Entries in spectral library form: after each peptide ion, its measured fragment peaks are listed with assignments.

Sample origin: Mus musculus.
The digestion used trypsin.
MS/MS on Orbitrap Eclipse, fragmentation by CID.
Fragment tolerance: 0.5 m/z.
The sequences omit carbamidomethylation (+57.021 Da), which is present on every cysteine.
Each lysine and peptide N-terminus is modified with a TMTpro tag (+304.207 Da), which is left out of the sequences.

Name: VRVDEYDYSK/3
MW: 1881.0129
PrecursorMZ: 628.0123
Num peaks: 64
351.78 31
368.92 29
377.55 46
388.02 379 b4^2
432.89 233
451.29 68 y1
452.23 134 b5^2
488.24 34
498.59 79
533.87 169 b6^2
534.70 57
538.40 149 y2
539.41 32 y2 isotope
542.87 77
565.10 75
569.70 51
591.58 999 b7^2
599.31 40
613.40 63
616.11 45
617.20 25
619.56 49
622.15 78
673.13 107 b8^2
697.86 52
701.47 321 y3
702.55 123 y3 isotope
716.59 57
725.37 32
736.38 49
745.27 32
790.87 27
816.31 89 y4
817.31 79
826.00 29
826.87 37
827.51 43
838.44 33
852.71 46
854.62 46
855.70 51
861.73 767
863.44 676
864.64 610
875.82 31
876.62 47
877.77 63
878.83 29
887.34 73
888.39 37
979.51 43 y5
1018.51 45
1019.49 39
1026.73 31
1094.68 41
1095.66 56
1096.61 37
1097.56 34
1099.71 36
1100.58 42
1101.52 43
1108.58 85 y6
1109.68 59 y6 isotope
1182.64 28
Match confidence: high, 99%